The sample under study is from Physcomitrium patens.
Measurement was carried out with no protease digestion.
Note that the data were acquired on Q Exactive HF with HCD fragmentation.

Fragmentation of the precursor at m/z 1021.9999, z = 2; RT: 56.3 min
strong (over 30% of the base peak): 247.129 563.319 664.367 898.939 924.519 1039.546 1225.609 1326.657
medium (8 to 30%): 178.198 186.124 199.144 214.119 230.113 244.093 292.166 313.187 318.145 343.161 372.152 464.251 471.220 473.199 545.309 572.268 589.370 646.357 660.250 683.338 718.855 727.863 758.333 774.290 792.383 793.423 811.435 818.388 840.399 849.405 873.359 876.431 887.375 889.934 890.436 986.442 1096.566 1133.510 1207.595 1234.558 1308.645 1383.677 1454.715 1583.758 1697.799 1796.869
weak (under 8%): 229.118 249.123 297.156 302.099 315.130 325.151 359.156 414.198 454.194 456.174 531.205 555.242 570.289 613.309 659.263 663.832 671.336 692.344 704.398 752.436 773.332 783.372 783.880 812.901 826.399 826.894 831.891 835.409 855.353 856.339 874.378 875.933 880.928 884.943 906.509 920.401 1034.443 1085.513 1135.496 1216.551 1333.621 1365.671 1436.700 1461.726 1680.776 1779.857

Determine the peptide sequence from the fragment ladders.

The neutral mass of the precursor (m/z 1021.9999, 2+) is 2041.985 Da.

The b ladder begins at 1.007 (a proton) and is read from the N-terminus:
b? 464.251: +463.244 = an unassigned stretch
b? 563.319: +99.068 = V
b? 664.367: +101.048 = T
b? 811.435: +147.068 = F
b? 924.519: +113.084 = L/I
b? 1039.546: +115.027 = D
b? 1096.566: +57.020 = G
b? 1225.609: +129.043 = E
b? 1326.657: +101.048 = T
b? 1383.677: +57.020 = G
b? 1454.715: +71.038 = A
b? 1583.758: +129.043 = E
b? 1697.799: +114.041 = N
b? 1796.869: +99.070 = V
Mass difference, last b ion to MH+ minus H2O: 228.11 = a gap (could be D + L/I, or E + V, or M + P, in either order)

What the steps support is [463.244]VTFLDGETGAENV[228.11]; they leave the rest open. L is written for L/I.

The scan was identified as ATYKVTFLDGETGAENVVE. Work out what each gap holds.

- ATYK: calculated 463.243, observed 463.244
- VE: calculated 228.111, observed 228.11
The whole peptide comes to 2041.984 Da, against 2041.985 measured.

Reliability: 0.99
Ion assignments:
internal-NV-CO 186.124
internal-VV 199.144
internal-NV 214.119
y(2)-H2O+ 229.118
internal-TGA 230.113
internal-EN 244.093
y(2)+ 247.129
internal-TF 249.123
internal-YK 292.166
internal-DGE 302.099
internal-NVV 313.187
internal-AEN 315.130
b(3)-H2O+ 318.145
internal-ENV-H2O 325.151
internal-ENV 343.161
internal-ETGA 359.156
internal-GAEN 372.152
internal-AENV 414.198
b(4)+ 464.251
b(5)-H2O+ 545.309
b(5)+ 563.319
b(11)++ 613.309
b(6)-H2O+ 646.357
b(12)++ 663.832
b(6)+ 664.367
b(13)-H2O++ 683.338
b(13)++ 692.344
b(14)-H2O++ 718.855
b(14)++ 727.863
b(15)-H2O++ 783.372
b(15)-H2O++ M+1 783.880
b(15)++ 792.383
b(7)-H2O+ 793.423
b(7)+ 811.435
y(8)+ 818.388
b(16)-H2O++ 840.399
b(16)++ 849.405
b(17)-H2O++ 889.934
b(17)-H2O++ M+1 890.436
b(17)++ 898.939
b(8)-H2O+ 906.509
b(8)+ 924.519
y(10)-H2O+ 986.442
b(9)+ 1039.546
b(10)+ 1096.566
b(11)-H2O+ 1207.595
b(11)+ 1225.609
b(12)-H2O+ 1308.645
b(12)+ 1326.657
b(13)-H2O+ 1365.671
b(13)+ 1383.677
b(14)-H2O+ 1436.700
b(14)+ 1454.715
b(15)+ 1583.758
b(16)-NH3+ 1680.776
b(16)+ 1697.799
b(17)-NH3+ 1779.857
b(17)+ 1796.869